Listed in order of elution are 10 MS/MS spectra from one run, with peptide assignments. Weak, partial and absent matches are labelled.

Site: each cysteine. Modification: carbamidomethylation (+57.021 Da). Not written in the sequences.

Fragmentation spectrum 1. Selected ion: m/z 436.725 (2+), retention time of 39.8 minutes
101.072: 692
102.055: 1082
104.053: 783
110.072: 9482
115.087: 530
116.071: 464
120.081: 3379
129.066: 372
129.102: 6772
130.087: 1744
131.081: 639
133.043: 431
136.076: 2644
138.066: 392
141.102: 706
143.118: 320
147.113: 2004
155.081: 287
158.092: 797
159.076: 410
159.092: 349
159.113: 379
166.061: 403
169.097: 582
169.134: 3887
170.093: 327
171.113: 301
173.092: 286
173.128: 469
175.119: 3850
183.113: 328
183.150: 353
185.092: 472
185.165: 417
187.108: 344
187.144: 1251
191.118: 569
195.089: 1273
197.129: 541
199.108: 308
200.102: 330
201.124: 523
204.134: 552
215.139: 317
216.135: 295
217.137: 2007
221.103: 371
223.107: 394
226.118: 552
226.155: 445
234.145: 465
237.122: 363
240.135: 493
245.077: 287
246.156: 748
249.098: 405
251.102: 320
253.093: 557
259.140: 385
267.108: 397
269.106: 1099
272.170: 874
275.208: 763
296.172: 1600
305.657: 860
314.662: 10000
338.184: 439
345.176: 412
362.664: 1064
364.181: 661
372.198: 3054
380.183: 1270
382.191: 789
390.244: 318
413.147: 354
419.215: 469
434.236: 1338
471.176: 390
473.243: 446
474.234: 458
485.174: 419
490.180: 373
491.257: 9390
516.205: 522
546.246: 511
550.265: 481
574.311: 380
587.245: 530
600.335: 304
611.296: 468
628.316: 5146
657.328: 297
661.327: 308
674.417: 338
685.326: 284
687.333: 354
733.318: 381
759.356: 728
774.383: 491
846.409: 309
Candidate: IMHTQSR
Estimated probability: 0.75
Not ruled out: none in contention
Fragment annotation: 175.119 y1, 491.257 y4, 628.316 y5, 314.662 y5²⁺, 759.356 y6, 380.183 y6²⁺, 382.191 b3, 611.296 b5, 158.092 y1-NH3, 372.198 y3-H2O, 473.243 y4-H2O, 474.234 y4-NH3, 305.657 y5-H2O²⁺, 364.181 b3-H2O, 217.137 a2, 269.106 int MH, 101.072 imm Q, 104.053 imm M, 110.072 imm H

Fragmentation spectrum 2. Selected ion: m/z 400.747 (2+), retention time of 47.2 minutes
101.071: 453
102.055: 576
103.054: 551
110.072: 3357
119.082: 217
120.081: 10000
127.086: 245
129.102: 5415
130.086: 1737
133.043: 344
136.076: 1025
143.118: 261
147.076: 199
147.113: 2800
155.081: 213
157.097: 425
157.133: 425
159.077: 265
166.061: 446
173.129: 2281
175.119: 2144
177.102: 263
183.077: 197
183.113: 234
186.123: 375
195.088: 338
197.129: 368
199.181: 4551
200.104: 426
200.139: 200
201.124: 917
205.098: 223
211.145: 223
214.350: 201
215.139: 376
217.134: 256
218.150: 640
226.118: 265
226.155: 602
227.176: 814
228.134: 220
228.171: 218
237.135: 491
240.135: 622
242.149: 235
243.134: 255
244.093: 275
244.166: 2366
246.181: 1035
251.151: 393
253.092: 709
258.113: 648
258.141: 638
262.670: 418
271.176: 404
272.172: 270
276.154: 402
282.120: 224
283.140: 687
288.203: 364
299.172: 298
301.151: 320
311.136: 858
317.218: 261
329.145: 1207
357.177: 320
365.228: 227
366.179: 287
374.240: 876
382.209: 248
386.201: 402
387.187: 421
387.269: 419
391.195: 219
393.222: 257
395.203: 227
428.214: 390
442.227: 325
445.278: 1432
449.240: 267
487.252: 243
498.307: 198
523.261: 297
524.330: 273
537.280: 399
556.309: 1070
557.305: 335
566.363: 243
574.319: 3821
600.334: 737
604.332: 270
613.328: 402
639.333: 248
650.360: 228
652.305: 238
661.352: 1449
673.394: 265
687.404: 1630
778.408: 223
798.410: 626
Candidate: LLEAGAVK
Estimated probability: 0.99
Not ruled out: none in contention
Matched intensity: 36%
Fragment annotation: 147.113 y1, 246.181 y2, 317.218 y3, 374.240 y4, 445.278 y5, 574.319 y6, 687.404 y7, 227.176 b2, 129.102 y1-H2O, 130.086 y1-NH3, 228.171 y2-H2O, 556.309 y6-H2O, 199.181 a2, 200.104 int AGA, 228.134 int GAV, 299.172 int AGAV, 329.145 int EAGA, 102.055 imm E

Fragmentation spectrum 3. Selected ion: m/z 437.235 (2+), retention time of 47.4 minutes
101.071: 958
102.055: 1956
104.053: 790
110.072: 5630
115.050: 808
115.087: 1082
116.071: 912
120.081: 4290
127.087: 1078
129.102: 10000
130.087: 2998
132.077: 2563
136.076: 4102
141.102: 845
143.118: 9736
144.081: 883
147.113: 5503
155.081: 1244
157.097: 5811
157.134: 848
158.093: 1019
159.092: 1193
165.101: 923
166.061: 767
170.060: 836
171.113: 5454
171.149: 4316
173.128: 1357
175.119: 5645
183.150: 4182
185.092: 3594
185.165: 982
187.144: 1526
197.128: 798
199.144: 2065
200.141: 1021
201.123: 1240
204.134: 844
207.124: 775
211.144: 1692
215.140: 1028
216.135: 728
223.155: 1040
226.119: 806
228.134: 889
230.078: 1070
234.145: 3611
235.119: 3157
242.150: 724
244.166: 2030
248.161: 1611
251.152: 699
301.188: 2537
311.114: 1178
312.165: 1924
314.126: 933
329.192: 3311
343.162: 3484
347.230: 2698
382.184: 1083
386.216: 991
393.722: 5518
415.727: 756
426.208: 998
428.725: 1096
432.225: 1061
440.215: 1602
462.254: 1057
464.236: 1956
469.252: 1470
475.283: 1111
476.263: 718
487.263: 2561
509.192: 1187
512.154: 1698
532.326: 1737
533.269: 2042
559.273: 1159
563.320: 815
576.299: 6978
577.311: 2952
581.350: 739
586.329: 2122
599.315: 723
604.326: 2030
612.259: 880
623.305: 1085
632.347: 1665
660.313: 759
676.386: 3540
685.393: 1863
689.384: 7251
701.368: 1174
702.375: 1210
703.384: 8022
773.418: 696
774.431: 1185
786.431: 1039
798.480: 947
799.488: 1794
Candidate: SPINDLSK
Estimated probability: 0.90
Not ruled out: none in contention
Matched intensity: 30%
Fragment annotation: 147.113 y1, 234.145 y2, 347.230 y3, 462.254 y4, 576.299 y5, 689.384 y6, 786.431 y7, 393.722 y7²⁺, 185.092 b2, 129.102 y1-H2O, 130.087 y1-NH3, 216.135 y2-H2O, 559.273 y5-NH3, 623.305 b6-NH3, 157.097 a2, 428.725 p-NH3²⁺, 343.162 int IND, 440.215 int PIND
Apparently also in the isolation window: NCPHIVVGTPGR, charge 3, m/z 436.23; its peaks: 175.119 y1, 329.192 y3, 487.263 y5, 509.192 b4, 586.329 y6, 798.480 y8

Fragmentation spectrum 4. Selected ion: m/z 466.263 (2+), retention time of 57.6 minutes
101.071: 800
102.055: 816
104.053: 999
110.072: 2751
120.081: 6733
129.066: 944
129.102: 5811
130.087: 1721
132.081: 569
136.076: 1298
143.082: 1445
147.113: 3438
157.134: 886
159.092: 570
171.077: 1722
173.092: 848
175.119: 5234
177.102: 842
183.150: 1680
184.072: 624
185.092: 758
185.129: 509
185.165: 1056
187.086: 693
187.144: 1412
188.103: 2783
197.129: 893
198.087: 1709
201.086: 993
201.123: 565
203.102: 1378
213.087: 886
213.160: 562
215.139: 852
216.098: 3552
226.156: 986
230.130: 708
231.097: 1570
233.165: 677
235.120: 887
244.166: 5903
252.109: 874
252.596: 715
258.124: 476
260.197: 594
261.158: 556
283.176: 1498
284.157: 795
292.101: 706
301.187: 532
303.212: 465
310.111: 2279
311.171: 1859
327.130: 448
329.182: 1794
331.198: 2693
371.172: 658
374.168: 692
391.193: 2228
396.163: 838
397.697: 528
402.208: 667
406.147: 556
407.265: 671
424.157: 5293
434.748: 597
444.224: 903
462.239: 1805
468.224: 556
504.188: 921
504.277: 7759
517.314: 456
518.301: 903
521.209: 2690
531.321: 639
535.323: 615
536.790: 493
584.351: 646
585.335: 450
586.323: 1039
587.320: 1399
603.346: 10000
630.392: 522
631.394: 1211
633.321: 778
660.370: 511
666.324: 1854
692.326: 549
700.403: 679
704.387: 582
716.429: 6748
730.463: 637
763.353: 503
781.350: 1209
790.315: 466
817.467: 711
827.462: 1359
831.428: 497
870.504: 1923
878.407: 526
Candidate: NTLVLTDR
Estimated probability: 0.95
Not ruled out: none in contention
Matched intensity: 31%
Fragment annotation: 175.119 y1, 391.193 y3, 504.277 y4, 603.346 y5, 716.429 y6, 216.098 b2, 329.182 b3, 374.168 y3-NH3, 585.335 y5-H2O, 586.323 y5-NH3, 198.087 b2-H2O, 311.171 b3-H2O, 188.103 a2, 301.187 a3

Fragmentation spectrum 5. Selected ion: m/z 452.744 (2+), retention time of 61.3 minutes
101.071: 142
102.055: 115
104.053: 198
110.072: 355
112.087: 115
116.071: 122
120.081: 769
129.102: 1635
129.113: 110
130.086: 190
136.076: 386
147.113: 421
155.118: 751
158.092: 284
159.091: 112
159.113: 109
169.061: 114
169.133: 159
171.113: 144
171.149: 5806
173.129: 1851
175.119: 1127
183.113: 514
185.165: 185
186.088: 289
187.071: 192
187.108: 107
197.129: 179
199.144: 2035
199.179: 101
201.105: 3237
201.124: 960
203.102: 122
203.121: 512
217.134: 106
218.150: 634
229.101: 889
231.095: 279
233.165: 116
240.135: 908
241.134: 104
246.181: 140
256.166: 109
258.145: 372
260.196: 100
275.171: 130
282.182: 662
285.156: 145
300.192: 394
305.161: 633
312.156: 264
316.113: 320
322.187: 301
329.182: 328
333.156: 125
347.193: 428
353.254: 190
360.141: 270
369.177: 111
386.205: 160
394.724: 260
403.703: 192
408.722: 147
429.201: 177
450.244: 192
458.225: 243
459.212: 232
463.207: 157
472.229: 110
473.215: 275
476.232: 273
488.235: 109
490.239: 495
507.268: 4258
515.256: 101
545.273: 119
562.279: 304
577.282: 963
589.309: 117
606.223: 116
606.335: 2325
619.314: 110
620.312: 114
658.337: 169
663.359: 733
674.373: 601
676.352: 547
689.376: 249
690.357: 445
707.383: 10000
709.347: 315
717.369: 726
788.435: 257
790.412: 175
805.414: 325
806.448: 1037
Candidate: VMGEELVK
Estimated probability: 0.55
Not ruled out: none in contention
Fragment annotation: 147.113 y1, 246.181 y2, 674.373 y6, 805.414 y7, 129.102 y1-H2O, 130.086 y1-NH3, 329.182 y6-NH3²⁺, 203.121 a2, 102.055 imm E, 104.053 imm M

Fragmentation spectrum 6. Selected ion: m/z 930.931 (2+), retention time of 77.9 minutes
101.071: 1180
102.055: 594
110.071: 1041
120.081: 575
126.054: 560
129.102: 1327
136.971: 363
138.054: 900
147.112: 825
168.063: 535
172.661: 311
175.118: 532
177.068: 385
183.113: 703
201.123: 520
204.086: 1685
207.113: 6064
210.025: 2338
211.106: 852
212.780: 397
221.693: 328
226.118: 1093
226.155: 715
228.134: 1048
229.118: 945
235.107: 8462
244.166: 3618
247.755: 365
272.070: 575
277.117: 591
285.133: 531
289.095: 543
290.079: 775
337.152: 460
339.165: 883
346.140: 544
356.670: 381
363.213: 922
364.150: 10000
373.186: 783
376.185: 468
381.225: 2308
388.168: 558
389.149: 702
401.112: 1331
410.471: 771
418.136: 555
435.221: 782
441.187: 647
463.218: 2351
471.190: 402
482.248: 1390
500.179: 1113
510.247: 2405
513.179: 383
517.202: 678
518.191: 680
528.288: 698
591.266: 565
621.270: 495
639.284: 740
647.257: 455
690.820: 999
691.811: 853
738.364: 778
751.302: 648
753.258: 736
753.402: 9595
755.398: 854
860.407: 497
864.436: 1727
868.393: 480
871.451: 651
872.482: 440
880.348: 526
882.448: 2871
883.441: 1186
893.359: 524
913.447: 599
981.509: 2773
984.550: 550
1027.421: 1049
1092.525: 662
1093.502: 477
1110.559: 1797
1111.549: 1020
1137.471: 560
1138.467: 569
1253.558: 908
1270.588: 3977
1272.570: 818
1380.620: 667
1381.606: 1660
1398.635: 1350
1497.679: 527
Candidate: unidentified

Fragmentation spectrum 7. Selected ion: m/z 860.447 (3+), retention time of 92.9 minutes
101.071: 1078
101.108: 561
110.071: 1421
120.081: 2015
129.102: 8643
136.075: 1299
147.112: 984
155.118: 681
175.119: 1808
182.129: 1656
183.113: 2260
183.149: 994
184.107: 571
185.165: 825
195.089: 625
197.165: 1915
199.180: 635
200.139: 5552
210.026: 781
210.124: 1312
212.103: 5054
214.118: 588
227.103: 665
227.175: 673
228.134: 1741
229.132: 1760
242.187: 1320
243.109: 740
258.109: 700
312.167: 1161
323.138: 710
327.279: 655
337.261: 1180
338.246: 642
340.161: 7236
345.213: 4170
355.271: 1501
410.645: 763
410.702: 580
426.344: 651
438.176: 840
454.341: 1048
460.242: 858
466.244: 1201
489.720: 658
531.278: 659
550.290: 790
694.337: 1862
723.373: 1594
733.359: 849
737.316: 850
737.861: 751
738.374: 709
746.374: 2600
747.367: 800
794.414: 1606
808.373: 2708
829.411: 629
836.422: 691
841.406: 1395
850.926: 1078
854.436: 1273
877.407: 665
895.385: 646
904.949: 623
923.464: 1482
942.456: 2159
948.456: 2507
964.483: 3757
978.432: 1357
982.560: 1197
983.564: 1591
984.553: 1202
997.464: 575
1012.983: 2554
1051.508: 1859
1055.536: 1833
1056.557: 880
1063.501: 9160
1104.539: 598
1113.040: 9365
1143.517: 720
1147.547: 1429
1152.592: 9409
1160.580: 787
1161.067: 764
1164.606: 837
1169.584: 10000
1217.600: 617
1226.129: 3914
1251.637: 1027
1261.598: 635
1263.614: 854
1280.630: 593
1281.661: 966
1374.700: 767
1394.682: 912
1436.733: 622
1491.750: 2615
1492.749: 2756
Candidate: no reliable match

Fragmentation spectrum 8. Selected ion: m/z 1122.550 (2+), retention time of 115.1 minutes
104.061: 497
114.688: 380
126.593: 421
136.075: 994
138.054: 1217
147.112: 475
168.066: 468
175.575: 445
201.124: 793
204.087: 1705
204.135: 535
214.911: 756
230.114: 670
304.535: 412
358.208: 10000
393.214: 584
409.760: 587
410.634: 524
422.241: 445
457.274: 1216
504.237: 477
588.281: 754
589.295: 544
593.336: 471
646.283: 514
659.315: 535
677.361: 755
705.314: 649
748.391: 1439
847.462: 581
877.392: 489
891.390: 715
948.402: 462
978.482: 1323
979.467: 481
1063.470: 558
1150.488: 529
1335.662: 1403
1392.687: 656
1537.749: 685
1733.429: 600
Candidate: VTGYSLSGAGPPYM(ox)VAGYVPGGK
Estimated probability: 0.90
Not ruled out: none in contention
Matched intensity: 44%
Fragment annotation: 147.112 y1, 204.135 y2, 358.208 y4, 457.274 y5, 677.361 y7, 748.391 y8, 847.462 y9, 201.124 b2, 136.075 imm Y

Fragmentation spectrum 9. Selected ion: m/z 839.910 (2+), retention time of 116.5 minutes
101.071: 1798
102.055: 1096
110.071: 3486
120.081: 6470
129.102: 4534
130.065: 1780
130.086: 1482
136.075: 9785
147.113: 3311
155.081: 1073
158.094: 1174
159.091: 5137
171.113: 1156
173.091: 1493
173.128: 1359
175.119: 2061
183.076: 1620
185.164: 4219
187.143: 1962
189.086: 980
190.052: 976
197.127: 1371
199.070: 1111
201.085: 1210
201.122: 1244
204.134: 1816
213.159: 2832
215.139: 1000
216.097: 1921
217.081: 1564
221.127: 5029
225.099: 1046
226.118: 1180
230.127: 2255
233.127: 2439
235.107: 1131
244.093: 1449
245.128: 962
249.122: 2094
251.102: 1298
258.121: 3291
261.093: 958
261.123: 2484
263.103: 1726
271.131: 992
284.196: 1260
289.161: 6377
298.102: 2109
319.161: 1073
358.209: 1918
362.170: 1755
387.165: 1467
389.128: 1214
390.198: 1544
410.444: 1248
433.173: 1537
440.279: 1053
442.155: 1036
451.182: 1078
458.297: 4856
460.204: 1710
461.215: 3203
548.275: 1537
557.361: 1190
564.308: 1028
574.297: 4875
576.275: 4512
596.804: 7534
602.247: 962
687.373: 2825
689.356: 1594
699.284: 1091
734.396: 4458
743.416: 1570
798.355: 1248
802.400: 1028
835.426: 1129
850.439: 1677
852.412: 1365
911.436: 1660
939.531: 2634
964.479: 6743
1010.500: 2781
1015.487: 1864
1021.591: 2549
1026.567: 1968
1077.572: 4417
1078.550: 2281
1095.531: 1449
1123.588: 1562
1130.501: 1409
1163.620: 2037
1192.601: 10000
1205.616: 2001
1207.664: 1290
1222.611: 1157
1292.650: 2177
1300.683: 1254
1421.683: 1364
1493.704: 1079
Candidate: no peptide assigned

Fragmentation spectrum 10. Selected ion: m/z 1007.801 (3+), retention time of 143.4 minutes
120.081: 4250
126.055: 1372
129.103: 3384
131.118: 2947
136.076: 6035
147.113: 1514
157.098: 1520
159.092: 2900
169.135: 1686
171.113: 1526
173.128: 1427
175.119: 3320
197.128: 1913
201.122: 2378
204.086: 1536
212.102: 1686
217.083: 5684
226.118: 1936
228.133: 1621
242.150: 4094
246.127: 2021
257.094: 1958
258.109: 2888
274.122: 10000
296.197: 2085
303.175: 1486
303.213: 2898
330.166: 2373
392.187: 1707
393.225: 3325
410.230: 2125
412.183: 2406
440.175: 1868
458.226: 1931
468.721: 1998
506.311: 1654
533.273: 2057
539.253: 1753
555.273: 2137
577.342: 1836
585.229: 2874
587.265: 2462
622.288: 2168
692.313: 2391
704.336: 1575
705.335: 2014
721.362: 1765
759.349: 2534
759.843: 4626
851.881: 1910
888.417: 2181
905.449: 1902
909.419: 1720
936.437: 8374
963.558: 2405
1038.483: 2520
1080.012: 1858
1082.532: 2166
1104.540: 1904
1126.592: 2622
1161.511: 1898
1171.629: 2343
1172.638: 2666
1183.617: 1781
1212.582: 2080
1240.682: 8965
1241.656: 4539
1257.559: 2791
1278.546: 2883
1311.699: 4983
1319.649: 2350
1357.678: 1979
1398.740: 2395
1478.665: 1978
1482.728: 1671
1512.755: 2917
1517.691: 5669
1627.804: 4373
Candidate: no peptide assigned
Some peaks fit a peptide that may have been co-isolated: LCIDGGSAGGYTTLAALAFR, charge 2, m/z 1007.51; its peaks: 175.119 y1, 274.122 b2, 393.225 y3, 506.311 y4, 577.342 y5, 963.558 y9, 1311.699 y13, 1398.740 y14, 1627.804 y17

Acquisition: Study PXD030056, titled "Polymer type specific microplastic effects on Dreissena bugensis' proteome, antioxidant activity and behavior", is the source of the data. Species: Dreissena rostriformis bugensis. The enzyme used for digestion was trypsin. Spectra were acquired on Q Exactive HF-X.